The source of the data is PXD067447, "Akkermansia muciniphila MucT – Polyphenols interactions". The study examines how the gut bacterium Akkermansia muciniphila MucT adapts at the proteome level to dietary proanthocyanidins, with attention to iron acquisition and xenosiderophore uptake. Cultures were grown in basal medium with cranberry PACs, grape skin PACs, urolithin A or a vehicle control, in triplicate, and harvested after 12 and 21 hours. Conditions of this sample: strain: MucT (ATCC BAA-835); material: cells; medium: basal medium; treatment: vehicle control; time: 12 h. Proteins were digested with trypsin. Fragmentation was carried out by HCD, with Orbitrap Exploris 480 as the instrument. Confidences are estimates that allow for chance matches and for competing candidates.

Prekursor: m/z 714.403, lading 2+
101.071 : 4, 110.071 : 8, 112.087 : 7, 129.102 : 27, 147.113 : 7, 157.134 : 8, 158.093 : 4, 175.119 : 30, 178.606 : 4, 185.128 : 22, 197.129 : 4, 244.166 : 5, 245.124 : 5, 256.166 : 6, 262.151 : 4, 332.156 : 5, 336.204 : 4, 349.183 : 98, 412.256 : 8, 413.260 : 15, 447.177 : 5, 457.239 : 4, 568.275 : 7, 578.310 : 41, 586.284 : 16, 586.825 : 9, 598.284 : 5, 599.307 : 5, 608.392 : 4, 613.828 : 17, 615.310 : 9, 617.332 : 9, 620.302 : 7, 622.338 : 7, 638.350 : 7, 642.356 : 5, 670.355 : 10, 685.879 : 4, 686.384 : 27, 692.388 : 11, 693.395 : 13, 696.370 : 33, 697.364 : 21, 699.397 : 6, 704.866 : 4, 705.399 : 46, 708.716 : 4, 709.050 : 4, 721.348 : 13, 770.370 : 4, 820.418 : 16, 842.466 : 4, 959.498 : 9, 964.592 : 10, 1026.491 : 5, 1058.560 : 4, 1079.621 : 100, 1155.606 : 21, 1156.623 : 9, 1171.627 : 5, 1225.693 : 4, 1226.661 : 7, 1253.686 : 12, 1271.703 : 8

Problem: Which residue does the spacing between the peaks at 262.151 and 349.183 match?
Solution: Observed difference: 87.032. Matching residue: serine (S). Residue mass: 87.032.

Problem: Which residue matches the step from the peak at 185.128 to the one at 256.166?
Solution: A gap of 71.038 fits alanine (A), residue mass 71.037.

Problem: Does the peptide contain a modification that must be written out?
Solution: None to report.

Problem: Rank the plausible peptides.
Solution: LAAPVRVTGVDSSR, probability 99%

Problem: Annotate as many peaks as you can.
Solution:
112.087  imm R-NH3
157.134  a(2)
158.093  y(1)-NH3
175.119  y(1)
185.128  b(2)
197.129  internal PV
245.124  y(2)-NH3
256.166  b(3)
262.151  y(2)
332.156  y(3)-NH3
349.183  y(3)
578.310  y(11)-NH3 2+
586.825  y(11) 2+
608.392  b(6)
613.828  y(12)-NH3 2+
620.302  y(6)
622.338  y(12) 2+
705.399  precursor-H2O 2+
721.348  y(7)
820.418  y(8)
959.498  y(9)-NH3
964.592  b(10)
1058.560  y(10)-NH3
1079.621  b(11)
1155.606  y(11)-NH3
1225.693  a(13)
1253.686  b(13)